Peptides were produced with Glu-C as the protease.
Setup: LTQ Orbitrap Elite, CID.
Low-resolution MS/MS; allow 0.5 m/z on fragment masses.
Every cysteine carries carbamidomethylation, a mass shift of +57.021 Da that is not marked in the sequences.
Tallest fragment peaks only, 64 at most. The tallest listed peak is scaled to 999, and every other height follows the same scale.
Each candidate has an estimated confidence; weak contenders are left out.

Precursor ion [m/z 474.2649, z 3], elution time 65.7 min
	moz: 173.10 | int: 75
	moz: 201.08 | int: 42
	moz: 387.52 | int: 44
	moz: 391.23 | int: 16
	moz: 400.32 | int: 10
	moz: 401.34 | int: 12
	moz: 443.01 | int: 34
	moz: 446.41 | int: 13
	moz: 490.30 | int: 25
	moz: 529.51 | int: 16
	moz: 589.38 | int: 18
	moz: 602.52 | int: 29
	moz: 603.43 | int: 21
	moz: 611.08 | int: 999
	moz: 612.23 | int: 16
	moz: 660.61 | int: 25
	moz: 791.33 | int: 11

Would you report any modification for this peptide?
None to report.

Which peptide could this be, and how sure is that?
TVYRIGQLVDKE (confidence 99%)

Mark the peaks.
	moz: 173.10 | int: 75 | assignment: a2+
	moz: 201.08 | int: 42 | assignment: b2+
	moz: 387.52 | int: 44 | assignment: ?
	moz: 391.23 | int: 16 | assignment: y3+
	moz: 400.32 | int: 10 | assignment: ?
	moz: 401.34 | int: 12 | assignment: ?
	moz: 443.01 | int: 34 | assignment: ?
	moz: 446.41 | int: 13 | assignment: ?
	moz: 490.30 | int: 25 | assignment: y4+
	moz: 529.51 | int: 16 | assignment: ?
	moz: 589.38 | int: 18 | assignment: ?
	moz: 602.52 | int: 29 | assignment: ?
	moz: 603.43 | int: 21 | assignment: ?
	moz: 611.08 | int: 999 | assignment: y10++
	moz: 612.23 | int: 16 | assignment: ?
	moz: 660.61 | int: 25 | assignment: y11++
	moz: 791.33 | int: 11 | assignment: ?

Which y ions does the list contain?
y3, y4, y10 and y11.

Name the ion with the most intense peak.
The identity of the m/z 611.08 peak is y10++: the last 10 residues (YRIGQLVDKE), charge 2+.

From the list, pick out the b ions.
b2.